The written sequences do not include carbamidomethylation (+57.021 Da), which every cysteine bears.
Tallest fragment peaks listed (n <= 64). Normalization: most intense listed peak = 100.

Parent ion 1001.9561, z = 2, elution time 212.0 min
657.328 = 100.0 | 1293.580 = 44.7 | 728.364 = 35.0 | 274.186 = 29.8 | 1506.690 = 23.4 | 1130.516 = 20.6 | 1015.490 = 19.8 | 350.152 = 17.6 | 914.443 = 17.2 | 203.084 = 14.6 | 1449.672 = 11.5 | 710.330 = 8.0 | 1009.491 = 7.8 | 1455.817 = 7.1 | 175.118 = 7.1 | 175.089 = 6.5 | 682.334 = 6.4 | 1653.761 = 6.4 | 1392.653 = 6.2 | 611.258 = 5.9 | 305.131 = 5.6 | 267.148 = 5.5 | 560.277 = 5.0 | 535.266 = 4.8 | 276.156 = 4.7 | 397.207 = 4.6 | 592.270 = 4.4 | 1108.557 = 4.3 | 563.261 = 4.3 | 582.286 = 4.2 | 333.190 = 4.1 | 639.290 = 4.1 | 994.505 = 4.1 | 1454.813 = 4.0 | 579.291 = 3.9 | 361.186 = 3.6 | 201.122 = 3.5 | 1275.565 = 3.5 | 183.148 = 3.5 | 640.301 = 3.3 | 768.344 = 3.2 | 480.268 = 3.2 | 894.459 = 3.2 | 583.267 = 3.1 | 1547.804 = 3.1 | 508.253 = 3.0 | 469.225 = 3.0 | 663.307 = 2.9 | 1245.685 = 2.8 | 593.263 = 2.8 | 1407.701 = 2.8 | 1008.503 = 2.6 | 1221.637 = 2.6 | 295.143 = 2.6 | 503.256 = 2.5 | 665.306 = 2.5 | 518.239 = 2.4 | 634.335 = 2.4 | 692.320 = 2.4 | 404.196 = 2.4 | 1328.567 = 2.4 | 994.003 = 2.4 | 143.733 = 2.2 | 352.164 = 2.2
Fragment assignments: y1 +R at 175.12; y2 +V at 274.19; y5 +GGD at 503.26; y6 +G at 560.28; y7 +P at 657.33; y8 +A at 728.36; y9 +W at 914.44; y10 +T at 1015.49; y10²⁺ at 508.25; y11 +D at 1130.52; y12 +Y at 1293.58; y13 +V at 1392.65; y14 +G at 1449.67; y15 +G at 1506.69; y16 +F at 1653.76; b2 +AM at 203.08; b3 +F at 350.15; b6 +FGG at 611.26; b7 +V at 710.33; y7-NH3 at 640.30; b7-H2O at 692.32; b12-H2O at 1328.57; a2 at 175.09; a6 at 583.27; a7 at 682.33; int. FF-CO at 267.15; int. FF at 295.14; int. FFG at 352.16; int. FGGV at 361.19
Putative peptide: AMFFGGVYDTWAPGGGDVR
Match probability: 99%
Alternatives: none
Modifications: none | Elemental formula: C92H127N23O26S | Theoretical neutral mass: 2001.9043 Da | Matched intensity: 76% | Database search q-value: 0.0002

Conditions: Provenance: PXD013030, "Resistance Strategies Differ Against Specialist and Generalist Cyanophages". Proteins were digested with trypsin. MS instrument: Q Exactive | fragmentation: HCD.